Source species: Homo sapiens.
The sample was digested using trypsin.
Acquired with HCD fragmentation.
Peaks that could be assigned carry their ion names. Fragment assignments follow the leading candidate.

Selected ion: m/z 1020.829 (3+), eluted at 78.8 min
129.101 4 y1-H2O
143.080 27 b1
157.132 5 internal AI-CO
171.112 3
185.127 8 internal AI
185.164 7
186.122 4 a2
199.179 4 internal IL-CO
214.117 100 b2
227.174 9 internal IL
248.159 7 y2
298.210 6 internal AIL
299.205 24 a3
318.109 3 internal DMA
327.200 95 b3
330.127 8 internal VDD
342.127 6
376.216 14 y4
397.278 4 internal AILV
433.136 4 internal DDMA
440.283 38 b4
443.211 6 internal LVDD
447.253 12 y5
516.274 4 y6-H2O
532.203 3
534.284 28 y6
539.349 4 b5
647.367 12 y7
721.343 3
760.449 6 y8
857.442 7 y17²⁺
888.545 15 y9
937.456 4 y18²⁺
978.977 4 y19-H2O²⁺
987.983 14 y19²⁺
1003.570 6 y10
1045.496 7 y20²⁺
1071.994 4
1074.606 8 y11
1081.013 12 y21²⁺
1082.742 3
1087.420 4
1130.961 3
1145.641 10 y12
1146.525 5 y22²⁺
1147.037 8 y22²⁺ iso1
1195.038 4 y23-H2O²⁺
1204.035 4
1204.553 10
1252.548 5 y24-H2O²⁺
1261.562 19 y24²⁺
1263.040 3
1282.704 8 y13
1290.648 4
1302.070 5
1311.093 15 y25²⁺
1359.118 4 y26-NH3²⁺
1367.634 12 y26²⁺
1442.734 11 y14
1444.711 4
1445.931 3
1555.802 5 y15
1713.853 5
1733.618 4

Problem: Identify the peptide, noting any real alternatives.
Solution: [+43.0058]-VAILVDDMADTC[+57.0215]GTIC[+57.0215]HAADKLLSAGATK [almost certain]

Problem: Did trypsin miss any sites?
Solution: Missed cleavage count: 1; located after K21.

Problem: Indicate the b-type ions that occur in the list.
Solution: b1, b2, b3, b4 and b5.